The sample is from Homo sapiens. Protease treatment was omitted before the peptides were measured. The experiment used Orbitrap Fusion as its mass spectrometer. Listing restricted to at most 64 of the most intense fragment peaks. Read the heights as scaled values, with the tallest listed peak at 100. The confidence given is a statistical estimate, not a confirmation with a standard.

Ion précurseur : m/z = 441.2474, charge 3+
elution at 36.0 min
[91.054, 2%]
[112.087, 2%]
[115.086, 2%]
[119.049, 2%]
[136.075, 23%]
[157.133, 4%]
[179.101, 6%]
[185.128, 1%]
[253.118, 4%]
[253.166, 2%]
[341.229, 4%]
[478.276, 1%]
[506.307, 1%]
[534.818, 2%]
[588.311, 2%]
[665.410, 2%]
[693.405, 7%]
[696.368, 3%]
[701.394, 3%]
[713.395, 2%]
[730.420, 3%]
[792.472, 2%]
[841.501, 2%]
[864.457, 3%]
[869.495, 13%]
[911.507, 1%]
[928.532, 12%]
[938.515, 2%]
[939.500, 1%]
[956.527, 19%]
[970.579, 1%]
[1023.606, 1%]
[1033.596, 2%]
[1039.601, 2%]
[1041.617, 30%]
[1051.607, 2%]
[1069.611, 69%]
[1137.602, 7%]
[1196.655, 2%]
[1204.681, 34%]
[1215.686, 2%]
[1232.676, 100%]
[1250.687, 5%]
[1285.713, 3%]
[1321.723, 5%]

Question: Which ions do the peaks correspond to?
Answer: [(253.118, "y2 +YA"), (696.368, "y6"), (1137.602, "y10"), (1250.687, "y11 +L"), (185.128, "b2 +AL"), (341.229, "b3 +R"), (713.395, "b7"), (869.495, "b8 +R"), (956.527, "b9 +S"), (1069.611, "b10 +L"), (1232.676, "b11 +Y"), (938.515, "b9-H2O"), (939.500, "b9-NH3"), (1051.607, "b10-H2O"), (157.133, "a2"), (841.501, "a8"), (928.532, "a9"), (1041.617, "a10"), (1204.681, "a11"), (1321.723, "parent"), (112.087, "immonium R-NH3"), (136.075, "immonium Y")]

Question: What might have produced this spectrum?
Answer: ALRPSTSRSLYA (99%)